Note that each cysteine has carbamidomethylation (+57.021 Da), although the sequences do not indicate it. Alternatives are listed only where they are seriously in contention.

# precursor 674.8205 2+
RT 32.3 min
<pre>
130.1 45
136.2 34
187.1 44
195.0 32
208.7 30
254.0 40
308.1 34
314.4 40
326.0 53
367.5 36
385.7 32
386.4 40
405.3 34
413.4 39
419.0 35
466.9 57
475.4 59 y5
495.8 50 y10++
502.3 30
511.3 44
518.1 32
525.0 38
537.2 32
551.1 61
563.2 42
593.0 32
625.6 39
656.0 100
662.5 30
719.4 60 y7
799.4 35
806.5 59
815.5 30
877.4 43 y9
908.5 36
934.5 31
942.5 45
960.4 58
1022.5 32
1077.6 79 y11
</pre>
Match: AAESLTGDEATGAR (0.90)
Modifications: none; Chemical formula: C53H89N17O24; Calculated mass: 1347.6266 Da; Mass error: -0.1 ppm; Explained intensity: 17%; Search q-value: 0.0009; Organism: Deinococcus radiodurans; Observed mass: 1347.626 Da

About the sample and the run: Digestion: trypsin. MS/MS fragmentation: HCD. The fragment scans are low resolution (about ±0.5 m/z).